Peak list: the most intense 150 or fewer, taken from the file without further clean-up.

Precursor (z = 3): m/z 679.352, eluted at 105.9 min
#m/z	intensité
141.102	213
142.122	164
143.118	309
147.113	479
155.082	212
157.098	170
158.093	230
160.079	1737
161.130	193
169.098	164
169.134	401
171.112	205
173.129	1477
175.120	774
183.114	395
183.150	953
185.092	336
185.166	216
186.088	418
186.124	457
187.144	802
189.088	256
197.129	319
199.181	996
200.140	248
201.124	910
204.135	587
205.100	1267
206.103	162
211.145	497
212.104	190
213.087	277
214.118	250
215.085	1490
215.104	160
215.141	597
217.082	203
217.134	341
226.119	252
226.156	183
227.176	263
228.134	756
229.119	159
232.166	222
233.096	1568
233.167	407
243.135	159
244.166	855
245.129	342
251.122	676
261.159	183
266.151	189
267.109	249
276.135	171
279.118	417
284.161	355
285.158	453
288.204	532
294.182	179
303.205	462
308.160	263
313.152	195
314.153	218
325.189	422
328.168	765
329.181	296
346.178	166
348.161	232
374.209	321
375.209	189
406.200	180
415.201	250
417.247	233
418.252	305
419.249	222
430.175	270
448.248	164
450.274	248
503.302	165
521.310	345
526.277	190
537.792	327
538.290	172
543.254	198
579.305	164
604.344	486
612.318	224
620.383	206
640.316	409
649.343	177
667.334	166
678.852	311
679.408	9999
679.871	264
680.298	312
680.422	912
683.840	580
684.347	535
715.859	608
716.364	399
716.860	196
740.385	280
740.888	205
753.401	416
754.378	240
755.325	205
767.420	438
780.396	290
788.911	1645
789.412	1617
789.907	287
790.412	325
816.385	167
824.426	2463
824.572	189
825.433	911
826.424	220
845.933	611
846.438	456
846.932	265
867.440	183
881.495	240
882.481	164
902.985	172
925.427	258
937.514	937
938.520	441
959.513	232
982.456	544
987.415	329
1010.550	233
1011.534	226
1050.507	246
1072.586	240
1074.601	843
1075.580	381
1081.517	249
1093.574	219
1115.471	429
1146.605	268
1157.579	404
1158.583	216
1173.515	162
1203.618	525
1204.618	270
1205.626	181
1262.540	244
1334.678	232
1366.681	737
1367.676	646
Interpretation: MTINPIYEHIGYTTLNR (0.99)
PTMs: none
Chemical formula: C91H142N24O27S
Theoretical neutral mass: 2035.0197 Da
Share of listed intensity explained: 33%
Bonds covered: 11 of 16
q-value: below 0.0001
Order taken from the database: M1-T2, G11-Y12, T13-N16
Peak annotations: y1-NH3 at 158.093; y1 at 175.120; a2 at 205.100; a2 M+1 at 206.103; b2-H2O at 215.085; b2 at 233.096; int(INP) at 325.189; b3-H2O at 328.168; int(TIN) at 329.181; b3 at 346.178; int(PIY) at 374.209; int(IYE) at 406.200; int(YEH) at 430.175; y9^2 at 537.792; y9^2 M+1 at 538.290; y5 at 604.344; int(PIYEH) at 640.316; y11^2 at 683.840; y11^2 M+1 at 684.347; y12^2 at 740.385; y12^2 M+1 at 740.888; int(PIYEHI) at 753.401; y13-NH3^2 at 780.396; y13^2 at 788.911; y13^2 M+1 at 789.412; y13^2 M+2 at 789.907; y13^2 M+3 at 790.412; y7 at 824.426; y7 M+1 at 825.433; y14^2 at 845.933; y14^2 M+1 at 846.438; y8 at 937.514; y8 M+1 at 938.520; b9-H2O at 1081.517; y10 at 1203.618; y10 M+1 at 1204.618; y10 M+2 at 1205.626; y11 at 1366.681; y11 M+1 at 1367.676

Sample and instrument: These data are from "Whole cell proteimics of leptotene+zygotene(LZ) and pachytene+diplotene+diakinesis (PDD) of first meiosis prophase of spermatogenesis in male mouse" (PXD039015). In terms of species, the sample is from Mus musculus. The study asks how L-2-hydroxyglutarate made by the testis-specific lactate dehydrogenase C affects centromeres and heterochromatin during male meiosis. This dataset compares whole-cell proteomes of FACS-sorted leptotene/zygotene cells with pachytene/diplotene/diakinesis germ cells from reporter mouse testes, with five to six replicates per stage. Peptides were generated by digestion with trypsin. These are HCD spectra acquired on Q Exactive Plus.